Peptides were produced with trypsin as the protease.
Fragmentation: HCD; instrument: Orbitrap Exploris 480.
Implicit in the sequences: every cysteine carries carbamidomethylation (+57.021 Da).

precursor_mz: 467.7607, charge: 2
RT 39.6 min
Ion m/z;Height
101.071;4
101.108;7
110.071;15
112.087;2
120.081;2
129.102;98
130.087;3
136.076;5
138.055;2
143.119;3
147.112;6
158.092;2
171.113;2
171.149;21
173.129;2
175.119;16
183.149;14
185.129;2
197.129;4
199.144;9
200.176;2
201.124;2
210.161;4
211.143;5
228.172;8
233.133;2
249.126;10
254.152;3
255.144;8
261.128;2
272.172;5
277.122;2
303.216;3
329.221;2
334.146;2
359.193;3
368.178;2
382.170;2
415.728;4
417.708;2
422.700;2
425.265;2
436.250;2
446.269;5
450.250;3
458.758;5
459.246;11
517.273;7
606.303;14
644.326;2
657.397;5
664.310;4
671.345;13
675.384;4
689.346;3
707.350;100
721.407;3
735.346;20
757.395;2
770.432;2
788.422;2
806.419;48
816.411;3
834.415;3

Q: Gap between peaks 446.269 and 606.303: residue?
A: The observed gap, 160.034, agrees with the residue mass of cysteine (C) with carbamidomethylation, 160.031.

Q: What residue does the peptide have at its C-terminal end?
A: Arginine (R).

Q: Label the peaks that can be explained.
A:
101.108	a1
112.087	imm R-NH3
143.119	internal AV-CO
158.092	y1-NH3
171.113	internal AV
173.129	internal VT-CO
175.119	y1
200.176	a2
201.124	internal VT
210.161	b2-H2O
211.143	b2-NH3
228.172	b2
329.221	b3
446.269	y4
458.758	prec-H2O²⁺
459.246	prec-NH3²⁺
606.303	y5
689.346	y6-H2O
707.350	y6
806.419	y7

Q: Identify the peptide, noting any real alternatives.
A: KVTCTAVR
P(correct): 99%

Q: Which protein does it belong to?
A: Aspartate-semialdehyde dehydrogenase (asd, Q1MA42, Rhizobium johnstonii), residues 228 to 235; number of other genes with the same peptide: 2.

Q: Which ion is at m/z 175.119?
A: Identity of m/z 175.119: y1 - the last residue (R), charge 1+.

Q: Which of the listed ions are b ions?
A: b2 and b3.

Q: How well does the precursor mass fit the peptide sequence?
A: Compared with the calculated m/z (467.7606), the error amounts to +0.3 ppm.